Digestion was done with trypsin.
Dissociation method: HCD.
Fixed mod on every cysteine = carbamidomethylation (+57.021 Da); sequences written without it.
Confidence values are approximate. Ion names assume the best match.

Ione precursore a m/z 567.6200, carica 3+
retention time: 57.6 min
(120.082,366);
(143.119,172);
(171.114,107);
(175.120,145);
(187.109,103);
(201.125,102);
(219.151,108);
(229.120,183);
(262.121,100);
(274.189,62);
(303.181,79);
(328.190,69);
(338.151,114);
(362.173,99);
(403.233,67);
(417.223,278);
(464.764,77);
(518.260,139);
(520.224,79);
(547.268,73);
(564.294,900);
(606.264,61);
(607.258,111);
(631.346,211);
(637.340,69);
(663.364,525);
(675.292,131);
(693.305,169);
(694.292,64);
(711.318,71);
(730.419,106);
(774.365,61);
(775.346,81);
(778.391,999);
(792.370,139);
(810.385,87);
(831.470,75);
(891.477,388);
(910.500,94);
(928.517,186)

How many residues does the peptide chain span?
Peptide length = 14 residues.

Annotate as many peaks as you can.
y1 +R: 175.12
y2 +Q: 303.18
y3 +N: 417.22
y4 +F: 564.29
y5 +V: 663.36
y6 +D: 778.39
y7 +I: 891.48
b6: 711.32
b7 +V: 810.39
y4-NH3: 547.27
b4-NH3: 520.22
b5-NH3: 607.26
b6-H2O: 693.31
b6-NH3: 694.29
b7-H2O: 792.37
internal-SV: 187.11
internal-ID-CO: 201.13
internal-ID: 229.12
internal-FN: 262.12
internal-VID: 328.19
internal-DVF: 362.17
imm F: 120.08

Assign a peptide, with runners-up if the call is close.
QFFNSSVIDVFNQR [0.99]

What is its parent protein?
Cytoplasmic dynein 2 heavy chain 1 (DYNC2H1, Q8NCM8), residues 3946 to 3959.

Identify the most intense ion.
m/z 778.391: y6, the last 6 residues (DVFNQR), charge 1+.